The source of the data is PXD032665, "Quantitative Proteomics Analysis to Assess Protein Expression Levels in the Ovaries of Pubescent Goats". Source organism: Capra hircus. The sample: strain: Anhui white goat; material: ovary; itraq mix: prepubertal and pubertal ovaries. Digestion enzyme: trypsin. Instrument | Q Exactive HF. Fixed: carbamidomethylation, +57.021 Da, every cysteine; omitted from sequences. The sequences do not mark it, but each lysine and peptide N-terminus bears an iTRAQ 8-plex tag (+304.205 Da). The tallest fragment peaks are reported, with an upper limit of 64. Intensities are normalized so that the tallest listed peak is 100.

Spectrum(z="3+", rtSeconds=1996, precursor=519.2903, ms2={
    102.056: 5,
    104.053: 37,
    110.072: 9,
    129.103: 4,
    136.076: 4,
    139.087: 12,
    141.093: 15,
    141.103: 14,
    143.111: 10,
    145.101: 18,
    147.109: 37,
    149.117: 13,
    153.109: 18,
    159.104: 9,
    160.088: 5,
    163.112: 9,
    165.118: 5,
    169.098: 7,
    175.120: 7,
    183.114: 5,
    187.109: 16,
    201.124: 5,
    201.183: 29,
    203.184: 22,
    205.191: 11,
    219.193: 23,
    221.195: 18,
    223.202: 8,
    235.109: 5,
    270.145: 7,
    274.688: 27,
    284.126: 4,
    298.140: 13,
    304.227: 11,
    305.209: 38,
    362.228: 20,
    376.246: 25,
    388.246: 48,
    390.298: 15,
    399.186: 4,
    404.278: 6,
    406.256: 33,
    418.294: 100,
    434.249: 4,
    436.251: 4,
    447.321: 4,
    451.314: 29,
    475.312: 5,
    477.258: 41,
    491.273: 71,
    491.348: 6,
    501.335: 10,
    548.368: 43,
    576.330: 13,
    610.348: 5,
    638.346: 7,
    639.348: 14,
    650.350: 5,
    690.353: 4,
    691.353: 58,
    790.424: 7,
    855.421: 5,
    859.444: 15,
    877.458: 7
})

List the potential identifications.
GDVDVSMPK
How sure: 0.99

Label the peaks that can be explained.
Imm-M (104.053) | y2++ (274.688) | tag ion (305.209) | b1 (362.228) | y1 (451.314) | b2 (477.258) | y2 (548.368) | b3 (576.330) | b4 (691.353) | b5 (790.424) | b6-H2O (859.444) | b6 (877.458)

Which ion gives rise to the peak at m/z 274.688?
It is y2++ at m/z 274.688: the last 2 residues (PK), charge 2+.

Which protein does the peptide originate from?
AHNAK nucleoprotein (AHNAK, A0A452EQJ4), residues 1990 to 1998.

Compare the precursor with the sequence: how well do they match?
The theoretical m/z is 519.2918, which gives an error of -3.0 ppm.

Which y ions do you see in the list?
y1 and y2.